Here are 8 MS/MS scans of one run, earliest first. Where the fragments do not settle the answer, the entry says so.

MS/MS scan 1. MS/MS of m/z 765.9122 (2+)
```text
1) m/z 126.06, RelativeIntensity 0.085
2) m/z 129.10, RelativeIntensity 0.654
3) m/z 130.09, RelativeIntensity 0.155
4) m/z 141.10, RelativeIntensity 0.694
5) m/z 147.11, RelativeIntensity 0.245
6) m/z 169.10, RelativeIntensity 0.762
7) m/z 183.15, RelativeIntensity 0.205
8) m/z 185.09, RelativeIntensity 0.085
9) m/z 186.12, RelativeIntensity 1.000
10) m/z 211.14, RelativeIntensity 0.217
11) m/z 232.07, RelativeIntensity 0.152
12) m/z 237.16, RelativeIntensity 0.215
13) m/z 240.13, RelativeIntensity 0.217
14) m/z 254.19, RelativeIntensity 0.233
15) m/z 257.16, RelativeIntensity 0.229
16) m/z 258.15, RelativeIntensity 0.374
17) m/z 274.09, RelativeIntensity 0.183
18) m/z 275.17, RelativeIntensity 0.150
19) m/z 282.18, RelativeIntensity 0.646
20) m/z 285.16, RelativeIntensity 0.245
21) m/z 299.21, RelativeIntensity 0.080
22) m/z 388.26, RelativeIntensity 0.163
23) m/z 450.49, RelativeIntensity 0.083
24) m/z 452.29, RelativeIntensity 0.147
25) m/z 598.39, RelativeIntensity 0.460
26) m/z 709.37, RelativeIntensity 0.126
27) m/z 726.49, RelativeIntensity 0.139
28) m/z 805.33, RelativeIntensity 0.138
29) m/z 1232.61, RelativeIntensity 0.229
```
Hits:
1. LK[+57.0215]AC[+57.0215]C[+57.0215]DKPLLQK (prob. 0.70)
2. [+57.0215]-LKAC[+57.0215]C[+57.0215]DKPLLQK (prob. 0.15)
Annotation for the first candidate: y(1) = 147.11; y(2) = 275.17; y(3) = 388.26; y(5) = 598.39; y(6) = 726.49; y(10) = 1232.61; y(11)^2 = 709.37; b(2) = 299.21; b(6) = 805.33; y(1)-H2O = 129.10; y(1)-NH3 = 130.09; y(2)-H2O = 257.16; y(2)-NH3 = 258.15; b(2)-NH3 = 282.18; internal-PLLQ = 452.29

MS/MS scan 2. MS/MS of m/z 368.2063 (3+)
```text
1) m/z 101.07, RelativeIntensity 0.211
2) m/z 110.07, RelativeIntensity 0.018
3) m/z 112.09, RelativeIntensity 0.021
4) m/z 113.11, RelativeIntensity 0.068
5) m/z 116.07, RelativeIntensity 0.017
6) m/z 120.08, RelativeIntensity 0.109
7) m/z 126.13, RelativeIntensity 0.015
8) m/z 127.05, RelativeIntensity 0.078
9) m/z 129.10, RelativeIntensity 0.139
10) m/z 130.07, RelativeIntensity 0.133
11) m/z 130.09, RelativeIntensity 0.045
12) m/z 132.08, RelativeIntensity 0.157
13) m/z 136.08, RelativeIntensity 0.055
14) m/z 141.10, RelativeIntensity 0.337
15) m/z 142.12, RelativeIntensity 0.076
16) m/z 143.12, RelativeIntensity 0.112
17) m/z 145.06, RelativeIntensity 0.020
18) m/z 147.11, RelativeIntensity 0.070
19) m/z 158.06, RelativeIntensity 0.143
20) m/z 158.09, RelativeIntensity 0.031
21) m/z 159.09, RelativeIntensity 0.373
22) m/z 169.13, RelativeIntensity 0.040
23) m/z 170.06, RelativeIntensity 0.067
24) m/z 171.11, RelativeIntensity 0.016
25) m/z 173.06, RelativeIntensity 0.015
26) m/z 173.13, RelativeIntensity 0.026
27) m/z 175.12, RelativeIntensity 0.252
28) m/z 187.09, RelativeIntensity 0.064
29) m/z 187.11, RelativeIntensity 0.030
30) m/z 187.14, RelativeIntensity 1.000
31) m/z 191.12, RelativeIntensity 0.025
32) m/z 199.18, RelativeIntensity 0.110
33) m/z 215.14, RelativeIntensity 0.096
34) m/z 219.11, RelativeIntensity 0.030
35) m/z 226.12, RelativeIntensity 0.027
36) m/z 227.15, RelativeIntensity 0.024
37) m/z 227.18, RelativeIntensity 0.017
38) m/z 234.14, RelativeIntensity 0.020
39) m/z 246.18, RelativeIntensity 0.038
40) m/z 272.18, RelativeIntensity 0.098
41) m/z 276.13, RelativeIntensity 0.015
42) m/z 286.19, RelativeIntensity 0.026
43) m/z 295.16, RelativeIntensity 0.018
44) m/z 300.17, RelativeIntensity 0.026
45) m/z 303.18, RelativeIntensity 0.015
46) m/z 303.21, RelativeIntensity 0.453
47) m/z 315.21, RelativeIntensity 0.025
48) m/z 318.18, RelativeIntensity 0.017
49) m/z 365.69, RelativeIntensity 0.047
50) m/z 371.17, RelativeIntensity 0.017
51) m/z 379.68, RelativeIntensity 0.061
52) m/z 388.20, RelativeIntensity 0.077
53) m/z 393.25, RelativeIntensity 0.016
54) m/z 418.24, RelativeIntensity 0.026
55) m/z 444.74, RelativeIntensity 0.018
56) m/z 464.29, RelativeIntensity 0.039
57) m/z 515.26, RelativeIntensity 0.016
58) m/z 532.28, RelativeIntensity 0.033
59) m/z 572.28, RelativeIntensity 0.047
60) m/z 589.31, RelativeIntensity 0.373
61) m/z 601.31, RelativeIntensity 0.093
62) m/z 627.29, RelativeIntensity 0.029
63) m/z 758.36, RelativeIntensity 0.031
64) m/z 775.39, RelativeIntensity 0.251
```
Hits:
1. TLIWGNN[+0.9840]KR (prob. 0.99)
Annotation: y(1) = 175.12; y(2) = 303.21; y(3) = 418.24; y(4) = 532.28; y(5) = 589.31; y(5)^2 = 295.16; y(6) = 775.39; y(6)^2 = 388.20; y(7)^2 = 444.74; b(2) = 215.14; y(1)-NH3 = 158.09; y(2)-NH3 = 286.19; y(4)-NH3 = 515.26; y(5)-NH3 = 572.28; y(6)-NH3 = 758.36; y(6)-NH3^2 = 379.68; a(2) = 187.14; internal-LI-CO = 199.18; internal-LI = 227.18; internal-IW-CO = 272.18; internal-IW = 300.17; imm R-NH3 = 112.09; imm W = 159.09

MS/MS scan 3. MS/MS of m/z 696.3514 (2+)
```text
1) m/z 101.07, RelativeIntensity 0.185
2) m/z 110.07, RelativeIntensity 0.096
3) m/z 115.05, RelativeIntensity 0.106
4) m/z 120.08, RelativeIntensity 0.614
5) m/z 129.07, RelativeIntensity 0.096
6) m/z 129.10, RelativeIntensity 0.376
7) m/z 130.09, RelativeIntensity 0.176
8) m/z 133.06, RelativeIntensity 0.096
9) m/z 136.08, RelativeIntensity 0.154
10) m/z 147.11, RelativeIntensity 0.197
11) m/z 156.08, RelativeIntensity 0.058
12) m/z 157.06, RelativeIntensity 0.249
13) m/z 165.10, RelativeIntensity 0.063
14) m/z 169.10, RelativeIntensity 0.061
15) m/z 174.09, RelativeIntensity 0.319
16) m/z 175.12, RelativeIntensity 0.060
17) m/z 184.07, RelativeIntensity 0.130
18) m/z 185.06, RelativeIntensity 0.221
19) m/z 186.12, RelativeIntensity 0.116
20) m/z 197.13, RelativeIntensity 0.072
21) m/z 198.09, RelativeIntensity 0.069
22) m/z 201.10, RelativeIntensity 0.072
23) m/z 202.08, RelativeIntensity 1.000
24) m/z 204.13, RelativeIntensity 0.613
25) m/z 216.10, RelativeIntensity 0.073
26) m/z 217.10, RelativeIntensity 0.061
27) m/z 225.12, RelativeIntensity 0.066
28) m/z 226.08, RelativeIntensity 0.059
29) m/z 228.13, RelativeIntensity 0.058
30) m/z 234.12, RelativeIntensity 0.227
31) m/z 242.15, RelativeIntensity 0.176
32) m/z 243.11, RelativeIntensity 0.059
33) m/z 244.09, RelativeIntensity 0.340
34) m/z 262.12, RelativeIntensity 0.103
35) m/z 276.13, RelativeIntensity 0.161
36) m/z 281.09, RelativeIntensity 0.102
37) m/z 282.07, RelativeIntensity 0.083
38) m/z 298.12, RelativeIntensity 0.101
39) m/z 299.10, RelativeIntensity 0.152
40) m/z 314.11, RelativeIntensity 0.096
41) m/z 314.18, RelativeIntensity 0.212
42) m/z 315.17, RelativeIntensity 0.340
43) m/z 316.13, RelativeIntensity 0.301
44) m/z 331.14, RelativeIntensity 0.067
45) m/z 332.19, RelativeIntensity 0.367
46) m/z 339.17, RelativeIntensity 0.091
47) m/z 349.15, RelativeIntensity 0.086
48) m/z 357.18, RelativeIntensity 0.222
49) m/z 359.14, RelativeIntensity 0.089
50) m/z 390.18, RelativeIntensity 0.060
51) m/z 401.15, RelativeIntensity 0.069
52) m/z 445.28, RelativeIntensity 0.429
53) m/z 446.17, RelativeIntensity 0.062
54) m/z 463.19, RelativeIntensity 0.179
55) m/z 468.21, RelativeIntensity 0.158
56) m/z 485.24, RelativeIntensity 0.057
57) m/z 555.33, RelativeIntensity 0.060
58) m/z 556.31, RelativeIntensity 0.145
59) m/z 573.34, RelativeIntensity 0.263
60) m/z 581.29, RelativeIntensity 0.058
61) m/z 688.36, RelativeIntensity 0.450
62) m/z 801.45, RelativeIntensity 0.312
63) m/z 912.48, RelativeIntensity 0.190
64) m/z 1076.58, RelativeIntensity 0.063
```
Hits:
1. NSNFQLN[+0.9840]QLQGK (prob. 0.99)
Annotation: y(1) = 147.11; y(2) = 204.13; y(3) = 332.19; y(4) = 445.28; y(5) = 573.34; y(6) = 688.36; y(7) = 801.45; y(9) = 1076.58; b(2) = 202.08; b(3) = 316.13; b(4) = 463.19; y(1)-H2O = 129.10; y(1)-NH3 = 130.09; y(2)-H2O = 186.12; y(3)-H2O = 314.18; y(3)-NH3 = 315.17; y(5)-NH3 = 556.31; y(8)-NH3 = 912.48; b(2)-H2O = 184.07; b(2)-NH3 = 185.06; b(3)-H2O = 298.12; b(3)-NH3 = 299.10; b(4)-NH3 = 446.17; a(2) = 174.09; internal-N[+0.9840]Q-CO = 216.10; internal-NF-CO = 234.12; internal-QL = 242.15; internal-N[+0.9840]Q = 244.09; internal-NF = 262.12; internal-FQ = 276.13; internal-SNF-H2O = 331.14; internal-SNF = 349.15; internal-QLN[+0.9840] = 357.18; internal-NFQ = 390.18; internal-QLN[+0.9840]Q = 485.24; imm Q = 101.07; imm F = 120.08

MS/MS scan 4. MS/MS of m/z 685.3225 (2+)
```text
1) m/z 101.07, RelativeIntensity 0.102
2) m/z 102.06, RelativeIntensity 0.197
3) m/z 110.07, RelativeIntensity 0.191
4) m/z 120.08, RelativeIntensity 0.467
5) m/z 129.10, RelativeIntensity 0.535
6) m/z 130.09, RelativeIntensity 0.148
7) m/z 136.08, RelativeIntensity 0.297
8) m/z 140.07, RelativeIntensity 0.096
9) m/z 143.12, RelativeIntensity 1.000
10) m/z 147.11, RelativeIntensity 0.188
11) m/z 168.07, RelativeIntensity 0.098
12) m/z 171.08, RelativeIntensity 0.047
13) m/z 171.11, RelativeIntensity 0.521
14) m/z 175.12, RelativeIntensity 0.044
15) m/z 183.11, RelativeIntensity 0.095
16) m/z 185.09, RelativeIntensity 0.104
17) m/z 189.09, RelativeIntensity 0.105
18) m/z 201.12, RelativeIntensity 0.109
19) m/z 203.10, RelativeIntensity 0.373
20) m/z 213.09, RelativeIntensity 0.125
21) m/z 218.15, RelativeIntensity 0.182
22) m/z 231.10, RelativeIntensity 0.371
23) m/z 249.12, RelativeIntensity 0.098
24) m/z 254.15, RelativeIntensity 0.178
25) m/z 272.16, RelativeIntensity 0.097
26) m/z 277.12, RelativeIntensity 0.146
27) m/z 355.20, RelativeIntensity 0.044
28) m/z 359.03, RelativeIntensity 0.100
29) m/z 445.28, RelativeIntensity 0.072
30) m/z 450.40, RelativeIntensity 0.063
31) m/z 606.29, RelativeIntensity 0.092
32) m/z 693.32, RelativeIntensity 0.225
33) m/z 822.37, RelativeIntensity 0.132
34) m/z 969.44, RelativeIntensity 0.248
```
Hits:
1. AVTEFESC[+57.0215]N[+0.9840]LAK (prob. 0.95)
Annotation: y(1) = 147.11; y(2) = 218.15; y(5) = 606.29; y(6) = 693.32; y(7) = 822.37; y(8) = 969.44; b(2) = 171.11; b(3) = 272.16; y(1)-H2O = 129.10; y(1)-NH3 = 130.09; y(2)-NH3 = 201.12; b(3)-H2O = 254.15; a(2) = 143.12; internal-TE-CO = 203.10; internal-TE-H2O = 213.09; internal-TE = 231.10; internal-EF-CO = 249.12; internal-EF = 277.12; imm E = 102.06; imm F = 120.08

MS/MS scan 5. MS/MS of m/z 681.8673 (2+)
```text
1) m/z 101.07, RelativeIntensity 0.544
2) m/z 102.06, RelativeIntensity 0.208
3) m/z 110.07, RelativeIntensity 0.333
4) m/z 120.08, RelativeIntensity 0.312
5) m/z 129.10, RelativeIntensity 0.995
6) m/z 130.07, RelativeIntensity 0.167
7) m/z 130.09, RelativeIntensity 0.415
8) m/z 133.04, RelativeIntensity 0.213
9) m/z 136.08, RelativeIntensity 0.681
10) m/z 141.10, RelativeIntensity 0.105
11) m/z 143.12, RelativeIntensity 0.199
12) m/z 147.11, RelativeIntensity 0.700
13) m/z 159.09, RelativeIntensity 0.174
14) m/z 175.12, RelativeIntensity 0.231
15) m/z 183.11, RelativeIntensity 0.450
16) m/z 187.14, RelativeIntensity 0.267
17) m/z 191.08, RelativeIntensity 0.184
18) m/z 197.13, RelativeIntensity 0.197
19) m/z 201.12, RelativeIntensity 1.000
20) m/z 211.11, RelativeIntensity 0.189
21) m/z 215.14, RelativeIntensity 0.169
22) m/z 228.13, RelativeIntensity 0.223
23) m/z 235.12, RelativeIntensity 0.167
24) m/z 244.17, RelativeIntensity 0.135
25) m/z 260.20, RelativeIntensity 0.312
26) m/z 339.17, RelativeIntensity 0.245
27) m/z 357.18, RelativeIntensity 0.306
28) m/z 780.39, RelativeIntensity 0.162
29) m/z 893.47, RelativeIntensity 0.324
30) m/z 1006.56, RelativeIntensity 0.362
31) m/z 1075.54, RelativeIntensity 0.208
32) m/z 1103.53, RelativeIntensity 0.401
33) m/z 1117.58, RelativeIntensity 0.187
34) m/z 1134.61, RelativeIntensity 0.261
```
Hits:
1. EVQLIQSGPELK with a sodium ion in place of a proton (+21.982 Da) (unlocalised) (prob. 0.90)
Annotation: y(1) = 147.11; y(2) = 260.20; y(7) = 780.39; y(8) = 893.47; y(9) = 1006.56; y(10) = 1134.61; b(3) = 357.18; b(10) = 1103.53; y(1)-H2O = 129.10; y(1)-NH3 = 130.09; y(10)-NH3 = 1117.58; b(2)-H2O = 211.11; b(3)-H2O = 339.17; a(1) = 102.06; a(2) = 201.12; a(10) = 1075.54; internal-VQ = 228.13; imm Q = 101.07

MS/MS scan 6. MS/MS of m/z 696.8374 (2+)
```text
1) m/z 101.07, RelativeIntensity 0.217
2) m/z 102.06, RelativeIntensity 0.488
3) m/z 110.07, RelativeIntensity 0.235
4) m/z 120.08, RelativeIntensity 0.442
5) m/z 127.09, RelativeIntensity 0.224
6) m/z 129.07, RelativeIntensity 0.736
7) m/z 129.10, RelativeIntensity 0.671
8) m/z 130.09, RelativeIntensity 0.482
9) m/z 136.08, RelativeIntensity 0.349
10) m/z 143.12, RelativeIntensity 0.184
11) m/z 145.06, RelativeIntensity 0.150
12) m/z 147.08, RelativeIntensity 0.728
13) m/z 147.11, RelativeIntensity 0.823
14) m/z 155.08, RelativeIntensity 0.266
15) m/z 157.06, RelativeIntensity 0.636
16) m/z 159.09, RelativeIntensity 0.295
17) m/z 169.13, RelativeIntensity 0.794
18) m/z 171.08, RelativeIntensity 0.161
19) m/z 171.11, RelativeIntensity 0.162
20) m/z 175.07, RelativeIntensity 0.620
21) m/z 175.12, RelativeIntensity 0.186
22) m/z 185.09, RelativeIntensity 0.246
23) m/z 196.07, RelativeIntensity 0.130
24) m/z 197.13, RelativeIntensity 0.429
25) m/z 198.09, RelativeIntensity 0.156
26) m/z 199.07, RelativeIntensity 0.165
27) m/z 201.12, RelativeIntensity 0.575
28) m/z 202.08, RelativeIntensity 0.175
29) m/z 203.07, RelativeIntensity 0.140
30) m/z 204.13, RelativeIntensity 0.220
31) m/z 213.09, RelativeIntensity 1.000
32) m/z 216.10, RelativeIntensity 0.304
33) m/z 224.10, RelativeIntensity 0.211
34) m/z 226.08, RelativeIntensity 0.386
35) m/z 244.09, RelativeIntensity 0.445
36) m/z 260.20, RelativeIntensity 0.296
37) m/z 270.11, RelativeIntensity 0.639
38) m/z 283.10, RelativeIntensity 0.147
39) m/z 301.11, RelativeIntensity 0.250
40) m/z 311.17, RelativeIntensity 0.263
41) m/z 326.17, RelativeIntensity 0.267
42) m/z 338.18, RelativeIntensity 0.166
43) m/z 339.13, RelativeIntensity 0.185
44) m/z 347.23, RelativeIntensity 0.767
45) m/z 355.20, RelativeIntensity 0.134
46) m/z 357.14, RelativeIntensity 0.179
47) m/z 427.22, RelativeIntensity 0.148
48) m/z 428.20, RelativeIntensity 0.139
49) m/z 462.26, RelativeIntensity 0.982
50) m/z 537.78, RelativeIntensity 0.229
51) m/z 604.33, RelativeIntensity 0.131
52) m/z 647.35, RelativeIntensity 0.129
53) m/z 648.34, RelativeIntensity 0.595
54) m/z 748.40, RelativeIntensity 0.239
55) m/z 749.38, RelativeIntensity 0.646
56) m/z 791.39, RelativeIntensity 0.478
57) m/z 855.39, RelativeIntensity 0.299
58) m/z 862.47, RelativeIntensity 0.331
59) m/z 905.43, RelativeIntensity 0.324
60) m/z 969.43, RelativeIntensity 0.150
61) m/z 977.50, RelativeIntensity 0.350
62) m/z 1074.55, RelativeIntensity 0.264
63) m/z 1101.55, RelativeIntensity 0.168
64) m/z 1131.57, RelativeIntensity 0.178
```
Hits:
1. SSSGPDLTWN[+0.9840]SLK (prob. 0.99)
Annotation: y(1) = 147.11; y(2) = 260.20; y(3) = 347.23; y(4) = 462.26; y(5) = 648.34; y(6) = 749.38; y(7) = 862.47; y(8) = 977.50; y(9) = 1074.55; y(9)^2 = 537.78; y(10) = 1131.57; b(2) = 175.07; y(1)-H2O = 129.10; y(1)-NH3 = 130.09; b(2)-H2O = 157.06; b(3)-H2O = 244.09; b(4)-H2O = 301.11; a(2) = 147.08; internal-GPD = 270.11; internal-PDL = 326.17; internal-SGPD = 357.14; internal-PDLT = 427.22; imm W = 159.09

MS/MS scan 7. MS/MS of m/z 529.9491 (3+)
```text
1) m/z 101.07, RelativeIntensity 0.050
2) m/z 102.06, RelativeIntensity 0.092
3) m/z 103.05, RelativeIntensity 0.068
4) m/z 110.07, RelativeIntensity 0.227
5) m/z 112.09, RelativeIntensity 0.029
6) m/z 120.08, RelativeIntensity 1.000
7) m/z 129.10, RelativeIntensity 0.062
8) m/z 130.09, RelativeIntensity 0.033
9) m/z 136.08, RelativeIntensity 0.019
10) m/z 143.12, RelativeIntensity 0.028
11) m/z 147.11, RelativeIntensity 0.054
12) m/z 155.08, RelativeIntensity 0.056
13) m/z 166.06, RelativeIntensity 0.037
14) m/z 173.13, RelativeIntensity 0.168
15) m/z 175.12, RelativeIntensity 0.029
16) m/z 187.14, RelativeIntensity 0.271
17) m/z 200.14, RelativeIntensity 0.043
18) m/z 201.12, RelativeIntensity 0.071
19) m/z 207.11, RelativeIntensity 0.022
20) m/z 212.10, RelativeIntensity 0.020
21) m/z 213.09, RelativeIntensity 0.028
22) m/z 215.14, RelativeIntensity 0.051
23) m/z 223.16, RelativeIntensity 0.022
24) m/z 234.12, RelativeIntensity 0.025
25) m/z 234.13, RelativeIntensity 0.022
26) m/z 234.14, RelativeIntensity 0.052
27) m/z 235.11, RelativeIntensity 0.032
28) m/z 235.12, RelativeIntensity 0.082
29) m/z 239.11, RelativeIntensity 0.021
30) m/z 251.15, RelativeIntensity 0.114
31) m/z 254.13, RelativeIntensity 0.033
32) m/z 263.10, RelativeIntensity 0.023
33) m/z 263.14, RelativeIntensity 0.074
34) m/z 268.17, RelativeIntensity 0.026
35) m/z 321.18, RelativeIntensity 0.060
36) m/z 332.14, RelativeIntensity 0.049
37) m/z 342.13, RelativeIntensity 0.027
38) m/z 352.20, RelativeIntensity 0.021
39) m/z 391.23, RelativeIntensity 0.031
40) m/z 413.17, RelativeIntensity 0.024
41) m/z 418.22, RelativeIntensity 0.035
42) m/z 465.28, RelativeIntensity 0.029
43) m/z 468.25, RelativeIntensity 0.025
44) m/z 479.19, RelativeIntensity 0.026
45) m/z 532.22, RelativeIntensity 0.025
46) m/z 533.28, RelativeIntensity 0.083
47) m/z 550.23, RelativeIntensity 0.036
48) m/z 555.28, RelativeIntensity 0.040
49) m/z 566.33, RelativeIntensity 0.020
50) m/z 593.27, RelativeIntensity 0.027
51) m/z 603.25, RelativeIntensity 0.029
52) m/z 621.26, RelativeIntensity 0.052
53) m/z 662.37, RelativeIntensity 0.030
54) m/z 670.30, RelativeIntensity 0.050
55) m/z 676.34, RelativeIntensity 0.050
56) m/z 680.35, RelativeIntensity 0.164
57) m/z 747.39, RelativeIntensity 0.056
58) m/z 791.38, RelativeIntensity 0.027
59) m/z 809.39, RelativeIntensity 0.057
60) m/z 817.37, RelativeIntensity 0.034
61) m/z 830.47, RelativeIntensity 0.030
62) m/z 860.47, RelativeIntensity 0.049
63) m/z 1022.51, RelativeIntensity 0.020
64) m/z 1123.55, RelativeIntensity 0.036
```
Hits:
1. TLLHTNVEFNRPF (prob. 0.99)
Annotation: y(2) = 263.14; y(4) = 533.28; y(5) = 680.35; y(6) = 809.39; y(8) = 1022.51; y(9) = 1123.55; b(2) = 215.14; b(4) = 465.28; b(5) = 566.33; y(6)-H2O = 791.38; b(6)-H2O = 662.37; a(2) = 187.14; internal-LH-CO = 223.16; internal-HT = 239.11; internal-LH = 251.15; internal-LHT = 352.20; internal-FNR = 418.22; imm E = 102.06; imm H = 110.07; imm R-NH3 = 112.09; imm F = 120.08

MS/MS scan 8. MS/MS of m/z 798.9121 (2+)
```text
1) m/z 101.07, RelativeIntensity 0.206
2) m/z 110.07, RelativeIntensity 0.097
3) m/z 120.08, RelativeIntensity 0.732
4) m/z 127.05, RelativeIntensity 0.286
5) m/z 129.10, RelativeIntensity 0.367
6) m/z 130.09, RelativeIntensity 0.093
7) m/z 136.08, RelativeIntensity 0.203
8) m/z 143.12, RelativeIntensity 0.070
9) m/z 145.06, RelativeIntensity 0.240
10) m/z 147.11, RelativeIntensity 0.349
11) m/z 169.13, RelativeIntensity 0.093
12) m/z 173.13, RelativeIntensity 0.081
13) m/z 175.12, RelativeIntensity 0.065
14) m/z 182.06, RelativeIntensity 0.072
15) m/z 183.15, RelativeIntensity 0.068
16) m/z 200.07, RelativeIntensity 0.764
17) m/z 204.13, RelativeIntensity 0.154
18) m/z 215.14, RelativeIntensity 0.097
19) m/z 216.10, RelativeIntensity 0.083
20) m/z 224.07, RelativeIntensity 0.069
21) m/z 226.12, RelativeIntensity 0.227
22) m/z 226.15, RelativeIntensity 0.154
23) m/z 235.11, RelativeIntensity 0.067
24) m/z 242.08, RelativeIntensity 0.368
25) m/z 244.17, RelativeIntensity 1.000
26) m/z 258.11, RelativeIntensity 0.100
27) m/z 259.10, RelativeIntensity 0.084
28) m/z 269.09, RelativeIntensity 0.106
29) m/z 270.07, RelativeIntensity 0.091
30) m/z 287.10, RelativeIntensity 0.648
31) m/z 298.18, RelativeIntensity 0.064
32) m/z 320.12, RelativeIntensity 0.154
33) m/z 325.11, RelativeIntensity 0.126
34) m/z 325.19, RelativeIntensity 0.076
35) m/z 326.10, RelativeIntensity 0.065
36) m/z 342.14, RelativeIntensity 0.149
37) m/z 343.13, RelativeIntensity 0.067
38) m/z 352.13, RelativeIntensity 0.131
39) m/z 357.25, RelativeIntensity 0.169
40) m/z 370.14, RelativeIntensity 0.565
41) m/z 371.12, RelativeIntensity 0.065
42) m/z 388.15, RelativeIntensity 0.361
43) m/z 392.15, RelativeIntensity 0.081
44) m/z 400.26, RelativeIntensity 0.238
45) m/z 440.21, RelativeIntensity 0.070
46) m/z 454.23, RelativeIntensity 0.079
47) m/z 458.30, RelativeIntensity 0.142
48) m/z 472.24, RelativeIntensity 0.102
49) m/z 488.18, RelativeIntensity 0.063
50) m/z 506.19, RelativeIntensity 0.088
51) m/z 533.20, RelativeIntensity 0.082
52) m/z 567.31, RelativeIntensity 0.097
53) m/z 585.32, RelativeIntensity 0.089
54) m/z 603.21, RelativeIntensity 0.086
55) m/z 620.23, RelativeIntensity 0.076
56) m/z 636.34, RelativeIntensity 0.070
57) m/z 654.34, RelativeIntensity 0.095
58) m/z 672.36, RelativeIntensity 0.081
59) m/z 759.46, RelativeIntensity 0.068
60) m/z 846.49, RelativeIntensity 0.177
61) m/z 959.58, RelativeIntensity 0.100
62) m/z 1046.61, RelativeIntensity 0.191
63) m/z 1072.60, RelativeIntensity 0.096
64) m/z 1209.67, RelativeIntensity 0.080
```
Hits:
1. [+57.0215]-DNTYSLSSTLTLPK (prob. 0.60)
2. D[+57.0215]NTYSLSSTLTLPK (prob. 0.15)
Annotation for the first candidate: y(1) = 147.11; y(2) = 244.17; y(3) = 357.25; y(4) = 458.30; y(7) = 759.46; y(8) = 846.49; y(9) = 959.58; y(10) = 1046.61; y(11) = 1209.67; b(2) = 287.10; b(3) = 388.15; y(1)-H2O = 129.10; y(1)-NH3 = 130.09; y(2)-H2O = 226.15; b(2)-H2O = 269.09; b(2)-NH3 = 270.07; b(3)-H2O = 370.14; b(3)-NH3 = 371.12; b(4)-H2O = 533.20; b(5)-H2O = 620.23; a(1) = 145.06; a(2) = 259.10; internal-TL = 215.14; internal-NT = 216.10; imm Y = 136.08

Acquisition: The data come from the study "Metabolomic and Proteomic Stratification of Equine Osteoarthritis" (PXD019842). Biological source: Equus caballus. Recorded for this sample: material: synovial fluid; extract: native (no depletion). Digestion: trypsin. Tandem mass spectra were obtained on Q Exactive.